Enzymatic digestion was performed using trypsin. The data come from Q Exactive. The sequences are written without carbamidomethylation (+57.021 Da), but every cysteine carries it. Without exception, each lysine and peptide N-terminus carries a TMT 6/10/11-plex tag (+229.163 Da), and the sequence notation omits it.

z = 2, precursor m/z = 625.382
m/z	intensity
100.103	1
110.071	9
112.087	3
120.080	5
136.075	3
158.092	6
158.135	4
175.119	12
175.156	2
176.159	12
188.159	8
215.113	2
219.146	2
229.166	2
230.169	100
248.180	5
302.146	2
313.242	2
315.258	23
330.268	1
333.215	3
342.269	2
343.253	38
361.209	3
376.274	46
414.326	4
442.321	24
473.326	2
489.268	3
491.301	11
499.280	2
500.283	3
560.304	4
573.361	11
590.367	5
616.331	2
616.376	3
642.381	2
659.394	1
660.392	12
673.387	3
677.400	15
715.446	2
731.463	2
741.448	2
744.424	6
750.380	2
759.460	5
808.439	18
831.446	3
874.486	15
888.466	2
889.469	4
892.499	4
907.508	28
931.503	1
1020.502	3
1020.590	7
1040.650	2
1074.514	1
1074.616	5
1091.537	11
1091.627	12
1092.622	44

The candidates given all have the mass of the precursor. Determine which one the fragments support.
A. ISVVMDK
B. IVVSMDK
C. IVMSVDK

Option C.

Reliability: high
Marked peaks:
- 376.274: y(1) +K
- 491.301: y(2) +D
- 590.367: y(3) +V
- 677.400: y(4) +S
- 808.439: y(5) +M
- 907.508: y(6) +V
- 343.253: b(1) +I
- 442.321: b(2) +V
- 573.361: b(3) +M
- 660.392: b(4) +S
- 759.460: b(5) +V
- 874.486: b(6) +D
- 659.394: y(4)-H2O
- 642.381: b(4)-H2O
- 741.448: b(5)-H2O
- 315.258: a(1)
- 414.326: a(2)
- 731.463: a(5)
- 616.376: prec-H2O++
- 230.169: whole tag